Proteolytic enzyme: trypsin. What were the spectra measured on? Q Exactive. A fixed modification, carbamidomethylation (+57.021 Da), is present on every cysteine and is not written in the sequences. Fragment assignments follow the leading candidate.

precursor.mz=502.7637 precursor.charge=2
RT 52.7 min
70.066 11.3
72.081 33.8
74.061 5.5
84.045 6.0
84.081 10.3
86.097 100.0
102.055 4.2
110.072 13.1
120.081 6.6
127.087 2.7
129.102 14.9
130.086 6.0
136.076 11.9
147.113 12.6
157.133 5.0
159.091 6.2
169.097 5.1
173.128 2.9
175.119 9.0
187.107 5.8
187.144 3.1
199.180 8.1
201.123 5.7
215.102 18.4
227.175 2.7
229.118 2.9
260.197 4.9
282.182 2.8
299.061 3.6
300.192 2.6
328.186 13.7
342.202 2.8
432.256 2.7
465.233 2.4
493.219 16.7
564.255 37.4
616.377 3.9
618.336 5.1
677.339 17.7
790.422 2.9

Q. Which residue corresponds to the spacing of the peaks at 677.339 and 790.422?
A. They sit 113.083 apart, and that matches leucine or isoleucine (L/I) (residue mass 113.084).

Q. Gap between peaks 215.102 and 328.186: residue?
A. The match is leucine or isoleucine (L/I): gap 113.084, residue mass 113.084.

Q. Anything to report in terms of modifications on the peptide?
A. No, nothing to report.

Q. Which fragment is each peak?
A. 72.081 (immonium V); 74.061 (immonium T); 86.097 (immonium L/I); 175.119 (y1+); 187.107 (a2+); 199.180 (internal-LL-CO); 201.123 (internal-DL-CO); 215.102 (b2+); 227.175 (internal-LL); 229.118 (internal-DL); 300.192 (a3+); 328.186 (b3+); 342.202 (internal-DLL); 493.219 (y4+); 564.255 (y5+); 677.339 (y6+); 790.422 (y7+)

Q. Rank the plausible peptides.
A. VDLLAGCTR (confidence 99%)

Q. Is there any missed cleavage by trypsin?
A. Count: 0.